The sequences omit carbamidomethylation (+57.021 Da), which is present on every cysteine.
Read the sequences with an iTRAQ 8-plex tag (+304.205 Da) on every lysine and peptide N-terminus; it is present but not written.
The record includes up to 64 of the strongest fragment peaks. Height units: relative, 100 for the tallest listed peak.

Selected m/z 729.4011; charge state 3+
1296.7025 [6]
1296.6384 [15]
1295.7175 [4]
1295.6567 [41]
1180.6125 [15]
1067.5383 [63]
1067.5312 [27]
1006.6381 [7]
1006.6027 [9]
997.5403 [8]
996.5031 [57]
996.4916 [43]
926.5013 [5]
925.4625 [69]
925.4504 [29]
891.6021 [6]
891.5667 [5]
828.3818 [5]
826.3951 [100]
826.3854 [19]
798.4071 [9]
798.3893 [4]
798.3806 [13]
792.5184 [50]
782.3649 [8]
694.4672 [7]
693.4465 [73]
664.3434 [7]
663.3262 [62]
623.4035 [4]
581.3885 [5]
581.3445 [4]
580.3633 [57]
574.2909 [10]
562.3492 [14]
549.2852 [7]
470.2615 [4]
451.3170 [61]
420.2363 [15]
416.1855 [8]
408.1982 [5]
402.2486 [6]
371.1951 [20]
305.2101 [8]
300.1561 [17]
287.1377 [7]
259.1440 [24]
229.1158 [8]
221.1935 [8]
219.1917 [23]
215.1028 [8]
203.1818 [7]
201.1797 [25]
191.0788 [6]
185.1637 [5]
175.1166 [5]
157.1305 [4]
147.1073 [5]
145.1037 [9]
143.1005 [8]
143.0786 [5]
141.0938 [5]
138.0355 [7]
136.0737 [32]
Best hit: DENYVAALDVVLEK - 0.99
Modified residues: only the fixed ones
Chemical formula: C84[13C]14H160N22[15N]2O31
Precursor mass error: -12.7 ppm
Bonds covered: 13 of 13
Precursor neutral mass: 2185.181 Da
Annotation:
1296.7025 [6] "?"
1296.6384 [15] "?"
1295.7175 [4] "?"
1295.6567 [41] "b9"
1180.6125 [15] "b8"
1067.5383 [63] "?"
1067.5312 [27] "b7"
1006.6381 [7] "?"
1006.6027 [9] "y6"
997.5403 [8] "?"
996.5031 [57] "?"
996.4916 [43] "b6"
926.5013 [5] "?"
925.4625 [69] "b5"
925.4504 [29] "?"
891.6021 [6] "?"
891.5667 [5] "y5"
828.3818 [5] "?"
826.3951 [100] "?"
826.3854 [19] "b4"
798.4071 [9] "?"
798.3893 [4] "a4"
798.3806 [13] "?"
792.5184 [50] "y4"
782.3649 [8] "?"
694.4672 [7] "?"
693.4465 [73] "y3"
664.3434 [7] "?"
663.3262 [62] "b3"
623.4035 [4] "?"
581.3885 [5] "?"
581.3445 [4] "?"
580.3633 [57] "y2"
574.2909 [10] "?"
562.3492 [14] "y2-H2O"
549.2852 [7] "b2"
470.2615 [4] "?"
451.3170 [61] "y1"
420.2363 [15] "b1"
416.1855 [8] "?"
408.1982 [5] "?"
402.2486 [6] "?"
371.1951 [20] "AALD internal"
305.2101 [8] "intact tag"
300.1561 [17] "ALD internal"
287.1377 [7] "?"
259.1440 [24] "?"
229.1158 [8] "?"
221.1935 [8] "?"
219.1917 [23] "?"
215.1028 [8] "DV internal"
203.1818 [7] "?"
201.1797 [25] "?"
191.0788 [6] "?"
185.1637 [5] "?"
175.1166 [5] "?"
157.1305 [4] "?"
147.1073 [5] "?"
145.1037 [9] "?"
143.1005 [8] "?"
143.0786 [5] "?"
141.0938 [5] "?"
138.0355 [7] "?"
136.0737 [32] "imm Y"

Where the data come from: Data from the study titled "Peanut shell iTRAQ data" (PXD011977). The specimen is from Arachis hypogaea. Recorded for this sample: run type: fraction series; material: shell; extract: high-pH reversed-phase peptide fraction; itraq channels: mixed treatment conditions. Digest: trypsin. The mass spectrometer used for acquisition was TripleTOF 5600.